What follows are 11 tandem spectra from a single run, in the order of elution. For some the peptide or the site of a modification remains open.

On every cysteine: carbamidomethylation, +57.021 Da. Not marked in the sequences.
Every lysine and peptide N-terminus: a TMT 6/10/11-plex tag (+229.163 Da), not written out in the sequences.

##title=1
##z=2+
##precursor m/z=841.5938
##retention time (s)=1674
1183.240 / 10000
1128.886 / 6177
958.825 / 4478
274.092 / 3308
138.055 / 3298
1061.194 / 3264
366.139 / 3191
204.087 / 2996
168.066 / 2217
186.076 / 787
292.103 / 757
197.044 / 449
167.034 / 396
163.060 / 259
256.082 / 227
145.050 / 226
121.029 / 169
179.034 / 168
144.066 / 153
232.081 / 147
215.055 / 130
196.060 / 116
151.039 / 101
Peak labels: none
Possible identities: unassigned

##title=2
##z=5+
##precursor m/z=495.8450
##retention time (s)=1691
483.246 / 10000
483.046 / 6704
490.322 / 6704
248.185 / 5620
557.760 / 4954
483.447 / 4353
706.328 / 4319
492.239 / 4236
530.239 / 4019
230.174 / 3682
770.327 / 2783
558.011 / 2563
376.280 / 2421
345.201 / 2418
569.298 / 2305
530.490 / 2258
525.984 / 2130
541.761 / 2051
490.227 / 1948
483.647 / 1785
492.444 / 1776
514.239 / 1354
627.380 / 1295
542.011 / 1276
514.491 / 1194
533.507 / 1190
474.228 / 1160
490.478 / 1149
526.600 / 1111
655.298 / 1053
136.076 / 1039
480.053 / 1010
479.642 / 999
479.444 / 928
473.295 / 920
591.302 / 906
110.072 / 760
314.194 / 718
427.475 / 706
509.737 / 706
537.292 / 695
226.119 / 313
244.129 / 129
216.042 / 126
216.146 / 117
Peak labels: 376.280 y(1), 490.322 y(2), 627.380 y(3), 314.194 y(3)++, 569.298 y(9)+++, 345.201 b(1), 492.239 b(2), 655.298 b(3), 770.327 b(4), 473.295 y(2)-NH3, 474.228 b(2)-H2O, 591.302 b(3)-CH4SO, 706.328 b(4)-CH4SO, 483.046 prec-CH4SO^5, 492.444 prec-NH3^5, 110.072 H immonium, 136.076 Y immonium, 216.042 Y(ph) immonium, 483.246 prec-CH4SO^5 isotope, 483.447 prec-CH4SO^5 2nd isotope, 483.647 prec-CH4SO^5 3rd isotope
Possible identities: {"DM[+15.9949]YDKEYY[+79.9663]SVHNK": 0.50, "DM[+15.9949]YDKEY[+79.9663]YSVHNK": 0.45, "DM[+15.9949]YDKEYYS[+79.9663]VHNK": 0.05}

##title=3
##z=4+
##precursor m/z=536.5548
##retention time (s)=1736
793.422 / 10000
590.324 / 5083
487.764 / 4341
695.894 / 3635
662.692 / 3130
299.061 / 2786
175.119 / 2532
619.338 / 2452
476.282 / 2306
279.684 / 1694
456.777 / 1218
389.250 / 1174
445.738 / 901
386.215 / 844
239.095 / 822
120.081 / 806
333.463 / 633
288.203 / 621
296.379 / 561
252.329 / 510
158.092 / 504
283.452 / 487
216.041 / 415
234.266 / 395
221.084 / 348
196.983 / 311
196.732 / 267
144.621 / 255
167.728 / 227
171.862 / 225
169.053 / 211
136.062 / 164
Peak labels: 175.119 y(1), 288.203 y(2), 389.250 y(3), 476.282 y(4), 590.324 y(5), 793.422 y(13)++, 279.684 b(3)++, 619.338 b(14)+++, 158.092 y(1)-NH3, 120.081 F immonium
Possible identities: {"TARPPLREQQFNSTIR": 0.90}

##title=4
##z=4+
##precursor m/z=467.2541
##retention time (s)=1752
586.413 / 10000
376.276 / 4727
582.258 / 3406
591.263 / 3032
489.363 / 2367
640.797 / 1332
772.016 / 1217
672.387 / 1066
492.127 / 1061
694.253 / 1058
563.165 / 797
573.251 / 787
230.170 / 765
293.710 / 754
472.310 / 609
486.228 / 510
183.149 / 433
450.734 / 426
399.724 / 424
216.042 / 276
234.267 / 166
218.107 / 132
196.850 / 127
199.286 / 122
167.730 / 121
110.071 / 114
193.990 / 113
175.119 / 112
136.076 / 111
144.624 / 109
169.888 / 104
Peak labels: none
Possible identities: unidentified

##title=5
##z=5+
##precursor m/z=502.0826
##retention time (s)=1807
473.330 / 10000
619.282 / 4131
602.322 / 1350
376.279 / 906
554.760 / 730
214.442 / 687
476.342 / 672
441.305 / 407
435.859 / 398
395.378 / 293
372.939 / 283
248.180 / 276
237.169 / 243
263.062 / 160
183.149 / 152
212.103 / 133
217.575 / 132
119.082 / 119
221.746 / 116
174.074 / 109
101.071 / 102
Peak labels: 376.279 y(1), 473.330 y(2), 237.169 y(2)++, 554.760 b(6)++, 619.282 b(7)++, 602.322 b(10)+++, 101.071 Q immonium
Possible identities: {"HIDRNY[+79.9663]EPLKTQPK": 0.90}

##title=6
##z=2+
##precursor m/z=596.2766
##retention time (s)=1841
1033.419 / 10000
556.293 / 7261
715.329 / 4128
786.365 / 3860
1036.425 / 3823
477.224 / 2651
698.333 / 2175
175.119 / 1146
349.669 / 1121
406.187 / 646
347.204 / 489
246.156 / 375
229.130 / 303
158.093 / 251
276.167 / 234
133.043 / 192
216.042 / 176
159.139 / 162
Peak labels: 175.119 y(1), 246.156 y(2), 406.187 y(3), 477.224 y(4), 715.329 b(3), 786.365 b(4), 158.093 y(1)-NH3, 229.130 y(2)-NH3, 133.043 C(cam) immonium, 216.042 Y(ph) immonium
Possible identities: {"Y[+79.9663]IEACAR": 0.85}

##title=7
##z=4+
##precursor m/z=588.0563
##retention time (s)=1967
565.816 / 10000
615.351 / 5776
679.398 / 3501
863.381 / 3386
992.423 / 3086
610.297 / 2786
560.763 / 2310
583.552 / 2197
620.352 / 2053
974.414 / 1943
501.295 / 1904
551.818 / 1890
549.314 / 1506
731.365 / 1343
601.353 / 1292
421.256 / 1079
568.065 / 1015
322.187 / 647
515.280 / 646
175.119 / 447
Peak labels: none
Possible identities: none found

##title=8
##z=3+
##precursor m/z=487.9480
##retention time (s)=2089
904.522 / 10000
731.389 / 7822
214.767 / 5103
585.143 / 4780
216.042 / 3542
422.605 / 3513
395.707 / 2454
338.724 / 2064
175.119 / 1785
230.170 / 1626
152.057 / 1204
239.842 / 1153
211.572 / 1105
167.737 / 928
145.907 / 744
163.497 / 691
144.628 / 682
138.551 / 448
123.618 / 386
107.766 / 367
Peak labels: none
Possible identities: no peptide assigned

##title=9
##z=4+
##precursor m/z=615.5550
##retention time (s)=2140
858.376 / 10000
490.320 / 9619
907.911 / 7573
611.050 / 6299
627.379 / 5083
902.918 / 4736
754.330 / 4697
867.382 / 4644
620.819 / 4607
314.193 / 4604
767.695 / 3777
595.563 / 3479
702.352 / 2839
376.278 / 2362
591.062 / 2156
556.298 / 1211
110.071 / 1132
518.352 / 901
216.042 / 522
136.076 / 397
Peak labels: 376.278 y(1), 490.320 y(2), 627.379 y(3), 314.193 y(3)++, 754.330 b(4), 556.298 b(5)++, 620.819 b(6)++, 702.352 b(7)++, 867.382 b(9)++, 858.376 b(9)-H2O++, 907.911 b(10)-H2O++, 591.062 prec-H3PO4++++, 611.050 prec-H2O++++, 110.071 H immonium, 136.076 Y immonium, 216.042 Y(ph) immonium
Possible identities: {"DMYDKEYY[+79.9663]SVHNK": 0.90, "DMYDKEY[+79.9663]YSVHNK": 0.05}

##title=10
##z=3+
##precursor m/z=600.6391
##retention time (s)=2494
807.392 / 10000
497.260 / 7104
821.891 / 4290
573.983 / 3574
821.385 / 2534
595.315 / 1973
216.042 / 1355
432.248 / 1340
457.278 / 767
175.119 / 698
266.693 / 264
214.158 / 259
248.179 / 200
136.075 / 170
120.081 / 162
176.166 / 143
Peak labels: 175.119 y(1), 266.693 y(2)++, 497.260 y(5)++, 432.248 b(2), 595.315 b(3), 807.392 b(5), 120.081 F immonium, 136.075 Y immonium, 216.042 Y(ph) immonium
Possible identities: {"AMYPDY[+79.9663]FAKR": 0.85}

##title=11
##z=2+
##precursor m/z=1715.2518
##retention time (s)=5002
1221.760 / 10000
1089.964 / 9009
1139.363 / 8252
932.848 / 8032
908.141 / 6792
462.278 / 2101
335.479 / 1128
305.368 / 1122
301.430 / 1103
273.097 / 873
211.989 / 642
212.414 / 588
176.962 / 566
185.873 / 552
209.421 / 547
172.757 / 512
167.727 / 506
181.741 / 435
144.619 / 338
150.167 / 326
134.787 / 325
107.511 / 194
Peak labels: none
Possible identities: not identified

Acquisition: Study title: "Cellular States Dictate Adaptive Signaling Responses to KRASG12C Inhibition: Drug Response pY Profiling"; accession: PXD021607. Sample source (organism): Homo sapiens. The study asks how KRAS G12C mutant lung cancer cell lines adapt their signaling after short-term treatment with the covalent KRAS G12C inhibitor ARS-1620. Phosphotyrosine peptides from untreated and treated cell lines were enriched, TMT-multiplexed and profiled to compare signaling between epithelial and mesenchymal subtypes. Experimental condition: material: KRAS G12C lung cancer cell lines; genotype: KRAS G12C; extract: phosphotyrosine peptide enrichment (anti-pY-1000 and IMAC). The protease here was trypsin. The instrument used was Q Exactive.